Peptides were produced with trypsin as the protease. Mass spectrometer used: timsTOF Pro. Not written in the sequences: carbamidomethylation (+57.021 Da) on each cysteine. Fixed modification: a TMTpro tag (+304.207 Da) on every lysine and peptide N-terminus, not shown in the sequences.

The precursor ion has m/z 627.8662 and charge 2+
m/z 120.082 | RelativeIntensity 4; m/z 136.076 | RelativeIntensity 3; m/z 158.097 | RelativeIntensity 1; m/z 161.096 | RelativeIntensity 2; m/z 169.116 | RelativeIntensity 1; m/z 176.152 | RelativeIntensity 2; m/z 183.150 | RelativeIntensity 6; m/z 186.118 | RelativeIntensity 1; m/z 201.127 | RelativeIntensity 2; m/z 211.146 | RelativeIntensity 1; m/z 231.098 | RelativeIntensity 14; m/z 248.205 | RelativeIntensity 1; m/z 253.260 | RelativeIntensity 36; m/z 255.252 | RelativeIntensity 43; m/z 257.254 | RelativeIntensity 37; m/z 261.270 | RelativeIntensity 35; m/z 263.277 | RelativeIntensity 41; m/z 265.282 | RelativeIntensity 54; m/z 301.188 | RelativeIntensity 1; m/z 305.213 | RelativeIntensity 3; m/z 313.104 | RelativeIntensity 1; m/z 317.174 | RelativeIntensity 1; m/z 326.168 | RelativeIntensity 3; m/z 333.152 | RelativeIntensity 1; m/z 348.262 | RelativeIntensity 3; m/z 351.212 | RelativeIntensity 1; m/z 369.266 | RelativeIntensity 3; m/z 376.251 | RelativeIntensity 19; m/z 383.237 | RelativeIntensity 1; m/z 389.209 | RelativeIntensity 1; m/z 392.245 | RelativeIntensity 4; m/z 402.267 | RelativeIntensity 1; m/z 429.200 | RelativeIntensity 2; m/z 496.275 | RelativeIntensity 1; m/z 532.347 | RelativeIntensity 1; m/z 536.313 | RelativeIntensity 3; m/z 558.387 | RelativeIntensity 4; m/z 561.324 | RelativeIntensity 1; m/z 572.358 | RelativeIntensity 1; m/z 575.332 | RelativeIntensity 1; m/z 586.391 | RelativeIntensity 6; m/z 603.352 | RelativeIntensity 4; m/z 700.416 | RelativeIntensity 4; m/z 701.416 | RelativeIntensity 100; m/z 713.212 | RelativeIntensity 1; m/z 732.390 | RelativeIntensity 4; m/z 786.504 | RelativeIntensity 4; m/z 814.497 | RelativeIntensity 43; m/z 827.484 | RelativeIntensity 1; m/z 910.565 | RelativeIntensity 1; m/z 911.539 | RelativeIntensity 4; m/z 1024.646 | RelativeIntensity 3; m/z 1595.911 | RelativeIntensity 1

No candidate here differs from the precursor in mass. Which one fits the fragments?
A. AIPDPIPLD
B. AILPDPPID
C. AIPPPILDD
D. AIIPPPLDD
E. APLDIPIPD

Answer E: APLDIPIPD. Counting the matched b and y ions gives 4 for A, 3 for B, 2 for C, 1 for D and 7 for E.

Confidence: confident, 98%
What each peak is:
231.098,y2
376.251,b1
586.391,b3
701.416,b4
814.497,b5
911.539,b6
1024.646,b7
326.168,y3-H2O
536.313,y5-H2O
348.262,a1
558.387,a3
786.504,a5
305.213,cleaved tag